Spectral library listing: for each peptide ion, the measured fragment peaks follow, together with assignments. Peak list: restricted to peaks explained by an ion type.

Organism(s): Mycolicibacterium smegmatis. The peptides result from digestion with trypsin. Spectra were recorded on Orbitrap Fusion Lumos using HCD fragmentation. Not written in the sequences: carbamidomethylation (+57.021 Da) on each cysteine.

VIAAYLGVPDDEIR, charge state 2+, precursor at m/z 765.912
(136.075, 10) "immonium Y", (185.164, 24) "a2", (213.159, 15) "b2",
(235.106, 4) "int AY", (256.165, 7) "int IAA", (284.196, 20) "b3",
(288.202, 9) "y2", (306.143, 14) "int AAY", (327.237, 3) "a4",
(355.233, 13) "b4", (405.211, 14) "int AYLG", (417.245, 8) "y3",
(419.227, 9) "int IAAY", (490.300, 8) "a5", (518.295, 11) "b5",
(532.270, 12) "y4", (744.349, 71) "y6", (787.461, 4) "b8",
(843.419, 11) "y7", (900.439, 100) "y8", (1013.522, 37) "y9",
(1176.586, 14) "y10", (1247.620, 7) "y11", (1318.659, 11) "y12"
Posterior probability: 0.99

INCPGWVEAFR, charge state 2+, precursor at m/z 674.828
(133.042, 18) "immonium C(cam)", (159.091, 2) "immonium W", (175.118, 6) "y1",
(200.139, 3) "a2", (211.107, 6) "b2-NH3", (228.133, 34) "b2",
(275.080, 9) "int NC", (315.111, 4) "int CPG", (360.168, 7) "a3",
(371.137, 4) "b3-NH3", (388.163, 28) "b3", (393.223, 8) "y3",
(481.246, 18) "y8++", (522.265, 15) "y4", (552.255, 9) "y9-H2O++",
(561.261, 26) "y9++", (621.333, 27) "y5", (711.285, 1) "b6-NH3",
(807.411, 10) "y6", (864.432, 17) "y7", (944.463, 2) "y8-NH3",
(961.485, 100) "y8", (1121.513, 13) "y9", (1235.554, 1) "y10"
Posterior probability: 0.99

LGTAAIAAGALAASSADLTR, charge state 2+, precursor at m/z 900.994
(175.118, 15) "y1", (256.164, 16) "int AAI", (325.186, 11) "b4-H2O",
(389.250, 13) "y3", (396.222, 40) "b5-H2O", (414.233, 37) "b5",
(509.306, 26) "b6-H2O", (580.342, 14) "b7-H2O", (662.345, 15) "y6",
(749.374, 20) "y7", (820.412, 37) "y8", (891.449, 50) "y9",
(1004.531, 47) "y10", (1075.567, 39) "y11", (1132.588, 100) "y12",
(1203.626, 75) "y13", (1274.661, 74) "y14", (1387.741, 26) "y15"
Posterior probability: 0.99